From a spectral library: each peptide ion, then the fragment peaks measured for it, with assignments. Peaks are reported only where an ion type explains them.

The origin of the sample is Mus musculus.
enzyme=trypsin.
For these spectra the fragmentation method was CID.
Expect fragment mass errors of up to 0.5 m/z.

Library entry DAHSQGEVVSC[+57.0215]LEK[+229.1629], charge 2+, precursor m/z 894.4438
324.05 9 b3
376.32 17 y1
505.34 14 y2
539.29 9 b5
725.32 17 b7
778.45 29 y4
779.37 12 y4 isotope
801.49 69 y12^2+
806.45 9 b8-H2O
824.42 41 b8
836.96 35 y13^2+
865.58 68 y5
866.55 13 y5 isotope
885.78 100 precursor-H2O^2+
923.50 40 b9
964.52 48 y6
1063.67 25 y7
1192.77 10 y8
1249.82 53 y9
1283.71 10 b12
1377.85 20 y10
1412.74 16 b13
1464.78 31 y11
Confidence in the match: almost certain